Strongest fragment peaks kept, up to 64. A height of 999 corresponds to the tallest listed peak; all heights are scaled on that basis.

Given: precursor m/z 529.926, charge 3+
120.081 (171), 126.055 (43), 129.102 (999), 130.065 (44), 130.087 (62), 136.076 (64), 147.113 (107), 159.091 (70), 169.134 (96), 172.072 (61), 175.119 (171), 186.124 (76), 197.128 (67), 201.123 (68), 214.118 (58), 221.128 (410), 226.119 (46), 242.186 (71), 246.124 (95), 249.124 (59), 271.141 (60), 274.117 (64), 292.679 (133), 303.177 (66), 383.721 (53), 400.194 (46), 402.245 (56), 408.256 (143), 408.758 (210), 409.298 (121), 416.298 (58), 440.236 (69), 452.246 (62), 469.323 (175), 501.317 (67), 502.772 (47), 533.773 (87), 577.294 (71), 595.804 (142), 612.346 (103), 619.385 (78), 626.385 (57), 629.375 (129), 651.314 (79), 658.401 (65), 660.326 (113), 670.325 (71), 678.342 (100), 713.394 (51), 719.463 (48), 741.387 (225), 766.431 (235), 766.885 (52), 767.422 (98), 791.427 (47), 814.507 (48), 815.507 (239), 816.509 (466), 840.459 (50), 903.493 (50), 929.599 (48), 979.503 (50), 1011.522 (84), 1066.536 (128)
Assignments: {"y1 +R": 175.119, "y2 +Q": 303.177, "y3 +H": 440.236, "y4 +H": 577.294, "y5 +T": 678.342, "y6 +L": 791.427, "y8 +ST": 979.503, "y9 +S": 1066.536, "y9++": 533.773, "y11++ +SW": 670.325, "b2 +TF": 249.124, "y5-H2O": 660.326, "a2": 221.128, "imm(F)": 120.081, "imm(W)": 159.091}
Matches:
  TFSWSSTLTHHQR, probability 0.99
Elemental formula: C70H102N22O21
Calculated mass: 1586.7590 Da
Matched intensity: 23%
Measured neutral mass: 1586.756 Da
Order taken from the database: T1-F2, S3-W4, S6-T7

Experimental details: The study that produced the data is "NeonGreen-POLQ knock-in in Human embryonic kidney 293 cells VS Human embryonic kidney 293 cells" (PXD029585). organism=Homo sapiens. Sample conditions: strain: HEK-293T; material: nuclear extract; extract: mNeonGreen-Trap immunoprecipitation. Proteins were subjected to digestion with trypsin. For these measurements the instrument was Orbitrap Exploris 480 and fragmentation was done by HCD.